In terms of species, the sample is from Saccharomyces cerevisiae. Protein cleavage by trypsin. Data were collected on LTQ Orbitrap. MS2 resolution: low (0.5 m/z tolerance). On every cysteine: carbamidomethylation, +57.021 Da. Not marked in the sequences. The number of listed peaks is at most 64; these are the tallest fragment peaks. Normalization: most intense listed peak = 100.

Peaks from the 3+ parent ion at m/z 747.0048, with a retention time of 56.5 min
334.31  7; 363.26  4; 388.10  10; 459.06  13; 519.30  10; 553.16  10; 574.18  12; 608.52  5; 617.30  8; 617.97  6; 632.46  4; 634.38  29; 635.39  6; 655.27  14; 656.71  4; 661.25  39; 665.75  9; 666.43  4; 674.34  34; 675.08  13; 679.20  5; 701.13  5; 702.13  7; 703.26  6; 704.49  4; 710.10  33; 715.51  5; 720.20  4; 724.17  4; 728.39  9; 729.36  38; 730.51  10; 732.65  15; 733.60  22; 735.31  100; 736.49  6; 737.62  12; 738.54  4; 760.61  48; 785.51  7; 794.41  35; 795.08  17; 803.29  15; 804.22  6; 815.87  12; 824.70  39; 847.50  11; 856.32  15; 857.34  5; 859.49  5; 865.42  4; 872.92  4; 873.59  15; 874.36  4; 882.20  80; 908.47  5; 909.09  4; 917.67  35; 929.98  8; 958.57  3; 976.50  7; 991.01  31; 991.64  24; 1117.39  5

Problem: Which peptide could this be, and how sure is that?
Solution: EEFADQTANEKENVDGVESK
Match probability: 99%
Also possible: none in contention

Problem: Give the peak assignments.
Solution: y3 at 363.26, b3-H2O at 388.10, b4-H2O at 459.06, y5 at 519.30, y10++ at 553.16, b5-H2O at 574.18, y11++ or y6-NH3 at 617.30, b11++ at 632.46, y6 at 634.38, y6 isotope at 635.39, y18+++ at 661.25, y12++ at 674.34, y13++ at 710.10, b6 at 720.20, y7 at 733.60, y14++ at 760.61, b14-H2O++ at 794.41, b7-H2O or b14++ at 803.29, y15++ at 824.70, y8 at 847.50, y16++ at 882.20, y17++ at 917.67, b17-H2O++ at 929.98, y9 at 976.50, y18++ at 991.01

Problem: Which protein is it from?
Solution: ISWI chromatin-remodeling complex ATPase ISW1 (ISW1, P38144), residues 1083 to 1102.

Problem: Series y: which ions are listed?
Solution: y3, y5, y6, y7, y8, y9, y10, y12, y13, y14, y15, y16, y17 and y18.